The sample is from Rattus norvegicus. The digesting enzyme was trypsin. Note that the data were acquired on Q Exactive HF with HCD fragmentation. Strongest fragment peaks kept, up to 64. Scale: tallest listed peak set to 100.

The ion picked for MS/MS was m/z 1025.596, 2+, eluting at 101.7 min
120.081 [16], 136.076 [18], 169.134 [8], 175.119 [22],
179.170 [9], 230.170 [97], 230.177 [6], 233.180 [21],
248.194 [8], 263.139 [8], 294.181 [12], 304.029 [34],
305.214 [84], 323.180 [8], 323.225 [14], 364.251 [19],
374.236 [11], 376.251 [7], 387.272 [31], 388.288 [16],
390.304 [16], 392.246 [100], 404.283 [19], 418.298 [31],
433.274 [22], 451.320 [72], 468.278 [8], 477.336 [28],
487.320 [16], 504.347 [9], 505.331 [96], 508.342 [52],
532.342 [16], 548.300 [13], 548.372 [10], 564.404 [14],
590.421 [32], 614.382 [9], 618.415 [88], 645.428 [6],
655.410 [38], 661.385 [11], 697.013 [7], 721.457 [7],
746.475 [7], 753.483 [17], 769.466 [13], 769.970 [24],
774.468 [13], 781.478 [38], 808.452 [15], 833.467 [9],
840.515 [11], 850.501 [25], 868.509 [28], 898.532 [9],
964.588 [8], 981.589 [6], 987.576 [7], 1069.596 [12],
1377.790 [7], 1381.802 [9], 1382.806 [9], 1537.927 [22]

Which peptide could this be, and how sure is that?
(tmtpro)-SLLYSIGNGSVFGK(tmtpro) [0.99]

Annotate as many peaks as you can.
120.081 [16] immonium F, 136.076 [18] immonium Y, 169.134 [8] none, 175.119 [22] none,
179.170 [9] none, 230.170 [97] none, 230.177 [6] none, 233.180 [21] none,
248.194 [8] none, 263.139 [8] none, 294.181 [12] none, 304.029 [34] none,
305.214 [84] tag ion, 323.180 [8] none, 323.225 [14] none, 364.251 [19] a1,
374.236 [11] none, 376.251 [7] none, 387.272 [31] none, 388.288 [16] none,
390.304 [16] none, 392.246 [100] b1, 404.283 [19] none, 418.298 [31] none,
433.274 [22] none, 451.320 [72] y1, 468.278 [8] none, 477.336 [28] a2,
487.320 [16] b2-H2O, 504.347 [9] none, 505.331 [96] b2, 508.342 [52] y2,
532.342 [16] none, 548.300 [13] none, 548.372 [10] none, 564.404 [14] none,
590.421 [32] a3, 614.382 [9] none, 618.415 [88] b3, 645.428 [6] none,
655.410 [38] y3, 661.385 [11] none, 697.013 [7] none, 721.457 [7] none,
746.475 [7] none, 753.483 [17] a4, 769.466 [13] none, 769.970 [24] none,
774.468 [13] none, 781.478 [38] b4, 808.452 [15] none, 833.467 [9] none,
840.515 [11] a5, 850.501 [25] b5-H2O, 868.509 [28] b5, 898.532 [9] y6,
964.588 [8] none, 981.589 [6] b6, 987.576 [7] none, 1069.596 [12] y8,
1377.790 [7] none, 1381.802 [9] none, 1382.806 [9] none, 1537.927 [22] none

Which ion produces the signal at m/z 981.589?
The m/z 981.589 peak is b6, meaning the first 6 residues (SLLYSI), charge 1+.

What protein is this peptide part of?
Malate dehydrogenase, cytoplasmic (Mdh1, O88989), residues 19 to 32.

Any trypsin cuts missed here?
There are none.